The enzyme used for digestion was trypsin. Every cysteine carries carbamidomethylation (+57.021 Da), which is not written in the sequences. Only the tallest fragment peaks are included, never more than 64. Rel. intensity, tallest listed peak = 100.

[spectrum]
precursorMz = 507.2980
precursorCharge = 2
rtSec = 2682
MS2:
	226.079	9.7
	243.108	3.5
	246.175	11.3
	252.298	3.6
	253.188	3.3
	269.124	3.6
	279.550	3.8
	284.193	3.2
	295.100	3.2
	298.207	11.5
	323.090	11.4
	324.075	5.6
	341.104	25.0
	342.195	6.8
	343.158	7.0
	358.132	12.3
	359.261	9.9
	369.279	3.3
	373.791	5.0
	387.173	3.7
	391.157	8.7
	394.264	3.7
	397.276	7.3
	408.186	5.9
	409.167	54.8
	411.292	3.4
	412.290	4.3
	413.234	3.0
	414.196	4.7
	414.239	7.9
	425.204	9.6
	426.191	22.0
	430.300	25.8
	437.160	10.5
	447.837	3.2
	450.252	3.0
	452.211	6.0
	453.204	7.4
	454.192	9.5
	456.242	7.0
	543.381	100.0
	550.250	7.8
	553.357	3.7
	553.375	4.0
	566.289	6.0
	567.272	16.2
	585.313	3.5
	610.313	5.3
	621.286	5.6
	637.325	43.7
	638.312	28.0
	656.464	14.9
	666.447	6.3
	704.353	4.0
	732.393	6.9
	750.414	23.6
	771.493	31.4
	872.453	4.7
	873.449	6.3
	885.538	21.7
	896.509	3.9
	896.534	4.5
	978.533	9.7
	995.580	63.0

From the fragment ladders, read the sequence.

For the precursor at m/z 507.2980 in charge state 2+, the neutral mass is 1012.581 Da.

The y series is read from the C-terminus and starts from water plus a proton (19.018):
y2 246.175: +227.157 = a gap that fits A + R, or K + V (order open)
y3 359.261: +113.086 = L/I
y4 430.300: +71.039 = A
y5 543.381: +113.081 = L/I
y6 656.464: +113.083 = L/I
y7 771.493: +115.029 = D
y8 885.538: +114.045 = N
Remainder from the last y ion to MH+: 128.05 = Q

b series, read from the N-terminus, starting from a proton (1.007):
b2 243.108: +242.101 = a gap that fits N + Q (order open)
b3 358.132: +115.024 = D

Together the steps give QNDLLAL<gap 227.157>, with each open stretch written as its mass. L = Leu or Ile.

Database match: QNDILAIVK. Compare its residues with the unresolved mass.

VK accounts for the 227.157 gap (calc. 227.163).
The peptide's calculated mass is 1012.592 Da.

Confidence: very high
What each peak is: b2-NH3 = 226.079, b2 = 243.108, y2 = 246.175, AIV internal = 284.193, b3-NH3 = 341.104, NDI internal = 343.158, b3 = 358.132, y3 = 359.261, LAIV internal = 397.276, ILAI internal = 411.292, y4-H2O = 412.290, DILA internal = 413.234, y4 = 430.300, b4-H2O = 453.204, b4-NH3 = 454.192, NDIL internal = 456.242, y5 = 543.381, b5-H2O = 566.289, b5-NH3 = 567.272, b6-H2O = 637.325, b6-NH3 = 638.312, y6 = 656.464, b7-H2O = 750.414, y7 = 771.493, y8 = 885.538